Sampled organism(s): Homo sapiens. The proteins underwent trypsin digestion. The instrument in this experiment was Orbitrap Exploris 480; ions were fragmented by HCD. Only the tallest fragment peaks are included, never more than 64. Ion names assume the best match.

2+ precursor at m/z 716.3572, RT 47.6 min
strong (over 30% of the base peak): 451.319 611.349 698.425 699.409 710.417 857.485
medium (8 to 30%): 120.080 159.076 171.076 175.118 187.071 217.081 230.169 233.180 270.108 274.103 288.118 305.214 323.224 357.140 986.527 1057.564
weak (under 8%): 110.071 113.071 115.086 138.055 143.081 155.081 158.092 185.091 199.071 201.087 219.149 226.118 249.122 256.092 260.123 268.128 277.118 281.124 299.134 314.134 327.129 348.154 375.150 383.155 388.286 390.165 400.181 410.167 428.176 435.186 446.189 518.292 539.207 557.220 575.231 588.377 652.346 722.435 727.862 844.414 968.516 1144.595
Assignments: y1 at 451.319, y2 at 611.349, y3 at 710.417, y4 at 857.485, y5 at 986.527, y6 at 1057.564, y7 at 1144.595, b2 at 159.076, b3 at 288.118, b4 at 375.150, b5 at 446.189, b6 at 575.231, y5-H2O at 968.516, b3-H2O at 270.108, b4-H2O at 357.140, b5-H2O at 428.176, b6-H2O at 557.220, a3 at 260.123, int GE at 187.071, int ES-H2O at 199.071, int AE at 201.087, int ES at 217.081, int EF-CO at 249.122, int GES-H2O at 256.092, int GES at 274.103, int EF at 277.118, int AEF at 348.154, int SAEF at 435.186, Imm-F at 120.080, whole tag at 305.214
ID: TGESAEFVC(+57.02)K(+304.21), probability 99%
Modified residues: carbamidomethylation on C9 and a TMTpro tag on K10; Molecular formula: C55[13C]7H99N13[15N]2O21S; Monoisotopic mass: 1430.7036 Da; Precursor mass error: -2.6 ppm; Bond coverage: 8 of 9; Protein: Complement factor H-related protein 1 (CFHR1, Q03591); Stretches of unproven order: T1-G2